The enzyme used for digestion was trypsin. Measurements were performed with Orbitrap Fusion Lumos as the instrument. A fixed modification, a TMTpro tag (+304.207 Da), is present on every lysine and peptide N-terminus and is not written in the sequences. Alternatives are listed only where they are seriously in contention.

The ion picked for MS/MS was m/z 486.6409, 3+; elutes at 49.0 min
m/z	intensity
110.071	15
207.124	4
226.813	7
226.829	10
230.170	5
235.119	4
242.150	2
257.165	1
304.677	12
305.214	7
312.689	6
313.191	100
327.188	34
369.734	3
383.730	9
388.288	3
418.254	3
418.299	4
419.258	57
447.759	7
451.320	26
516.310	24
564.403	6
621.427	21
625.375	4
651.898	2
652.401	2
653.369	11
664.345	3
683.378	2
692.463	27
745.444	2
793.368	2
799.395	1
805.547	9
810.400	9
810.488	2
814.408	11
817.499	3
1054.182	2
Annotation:
m/z 451.320: y1 +K
m/z 564.403: y2 +I
m/z 621.427: y3 +G
m/z 692.463: y4 +A
m/z 805.547: y5 +L
m/z 419.258: b1 +N
m/z 516.310: b2 +P
m/z 653.369: b3 +H
m/z 327.188: b3^2+
m/z 383.730: b4^2+ +L
m/z 447.759: b6^2+ +AG
m/z 625.375: a3
m/z 207.124: internal PH-CO
m/z 235.119: internal PH
m/z 242.150: internal LAG
m/z 110.071: imm H
m/z 305.214: tag ion
Best candidate: NPHLAGIK 0.99
Mods: only the fixed ones | Formula: C54[13C]14H114N14[15N]4O16 | Precursor error: -0.2 ppm | Matched intensity: 58% | Bonds covered: 7 of 7 | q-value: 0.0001